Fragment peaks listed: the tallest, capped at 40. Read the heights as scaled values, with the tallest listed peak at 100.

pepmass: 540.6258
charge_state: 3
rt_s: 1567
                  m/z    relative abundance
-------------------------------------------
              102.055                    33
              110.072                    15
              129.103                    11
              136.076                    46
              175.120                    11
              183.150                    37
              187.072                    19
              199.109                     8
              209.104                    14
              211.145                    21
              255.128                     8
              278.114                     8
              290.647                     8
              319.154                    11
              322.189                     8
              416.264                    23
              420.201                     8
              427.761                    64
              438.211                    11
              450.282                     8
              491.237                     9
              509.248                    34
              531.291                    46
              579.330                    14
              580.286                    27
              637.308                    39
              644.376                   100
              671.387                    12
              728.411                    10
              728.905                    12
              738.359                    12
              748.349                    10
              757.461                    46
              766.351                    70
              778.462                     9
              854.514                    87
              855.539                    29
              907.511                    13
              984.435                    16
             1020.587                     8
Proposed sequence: HAQTAAGEPLLDQLR
Est. probability: 0.99
Modified residues: none | Formula: C69H114N22O23 | Monoisotopic mass: 1618.8427 Da | Mass error: +7.9 ppm | Bond coverage: 11 of 14 | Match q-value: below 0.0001 | Precursor neutral mass: 1618.856 Da
Peak assignments:
102.055 → imm(E)
110.072 → imm(H)
175.120 → y1
183.150 → internal-PL-CO
187.072 → internal-GE
209.104 → b2
211.145 → internal-PL
255.128 → b5++
290.647 → b6++
319.154 → b7++
416.264 → y3
420.201 → b4-H2O
427.761 → y7++
438.211 → b4
491.237 → b5-H2O
509.248 → b5
531.291 → y4
580.286 → b6
637.308 → b7
644.376 → y5
738.359 → a8
757.461 → y6
766.351 → b8
854.514 → y7

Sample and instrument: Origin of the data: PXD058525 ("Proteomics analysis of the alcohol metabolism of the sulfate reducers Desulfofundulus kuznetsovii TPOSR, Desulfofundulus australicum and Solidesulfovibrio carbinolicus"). Sample details: material: cells; genotype: wild type; treatment: electron donor: methanol; dose: 20 mM; medium: sulfate basal medium with cobalt and vitamin B12; time: mid-exponential phase. Proteins were cut into peptides with trypsin. Mass spectrometer Orbitrap Exploris 480, fragmentation HCD.